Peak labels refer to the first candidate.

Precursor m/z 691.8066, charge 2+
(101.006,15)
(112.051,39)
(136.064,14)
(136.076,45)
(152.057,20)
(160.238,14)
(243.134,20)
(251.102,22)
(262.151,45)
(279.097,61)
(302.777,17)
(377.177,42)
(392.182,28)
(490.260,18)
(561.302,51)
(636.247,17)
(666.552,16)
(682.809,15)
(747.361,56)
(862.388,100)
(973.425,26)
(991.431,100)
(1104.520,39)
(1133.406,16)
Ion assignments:
262.151	y2 +SR
377.177	y3 +D
490.260	y4 +I
561.302	y5 +A
747.361	y7 +GE
862.388	y8 +D
991.431	y9 +E
1104.520	y10 +I
279.097	b2 +YD
392.182	b3 +I
636.247	b5 +ED
973.425	y9-H2O
251.102	a2
682.809	precursor-H2O²⁺
243.134	int(IE)
136.076	imm. Y
First choice: YDIEDGEAIDSR [confident]
Mods: none | Calculated monoisotopic mass: 1381.5998 Da | Mass error: -0.8 ppm | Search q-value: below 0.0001 | Organism: Homo sapiens | Measured neutral mass: 1381.599 Da | Order taken from the database: Y1-D2, G6-E7, S11-R12

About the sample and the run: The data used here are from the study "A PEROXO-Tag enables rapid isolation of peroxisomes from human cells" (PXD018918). Species sampled: Homo sapiens. Protein digestion was performed with trypsin. The measurements were made on Q Exactive HF-X.